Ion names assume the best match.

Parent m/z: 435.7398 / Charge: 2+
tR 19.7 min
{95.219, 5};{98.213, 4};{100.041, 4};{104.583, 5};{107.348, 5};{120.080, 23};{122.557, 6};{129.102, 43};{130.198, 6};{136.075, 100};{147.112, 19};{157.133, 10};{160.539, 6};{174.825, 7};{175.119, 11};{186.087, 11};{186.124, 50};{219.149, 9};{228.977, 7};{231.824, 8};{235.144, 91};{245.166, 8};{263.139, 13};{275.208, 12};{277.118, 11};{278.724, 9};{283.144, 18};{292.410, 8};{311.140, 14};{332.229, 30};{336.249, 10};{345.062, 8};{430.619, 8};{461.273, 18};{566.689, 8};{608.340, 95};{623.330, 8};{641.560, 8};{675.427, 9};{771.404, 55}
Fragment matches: 147.112 [y1 +K]; 275.208 [y2 +K]; 332.229 [y3 +G]; 461.273 [y4 +E]; 608.340 [y5 +F]; 771.404 [y6 +Y]; 263.139 [b2 +VY]; 129.102 [y1-H2O]; 235.144 [a2]; 186.124 [int(GK)]; 277.118 [int(FE)]; 283.144 [int(YF-CO)]; 311.140 [int(YF)]; 120.080 [imm. F]; 136.075 [imm. Y]
Putative peptide: VYFEGKK
Certainty: 0.99
Mods: none; Elemental formula: C42H63N9O11; Error: +0.4 ppm; Cleavages seen: 6 of 6; From protein: Histidine ammonia-lyase (Fjoh_2576, A5FGR0); Location: 184-190; Species: Flavobacterium johnsoniae; Residues whose order the peaks leave open: none

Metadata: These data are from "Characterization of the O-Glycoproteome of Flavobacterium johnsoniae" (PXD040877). Material from Flavobacterium johnsoniae UW101 was analysed. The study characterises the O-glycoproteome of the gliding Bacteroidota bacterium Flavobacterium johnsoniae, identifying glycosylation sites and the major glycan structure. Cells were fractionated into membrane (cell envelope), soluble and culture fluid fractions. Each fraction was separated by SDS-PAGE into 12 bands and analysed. Sample details: strain: UW101; extract: SDS-PAGE gel bands, trypsin digest. Cleaved with trypsin. Acquired on Orbitrap Fusion Lumos.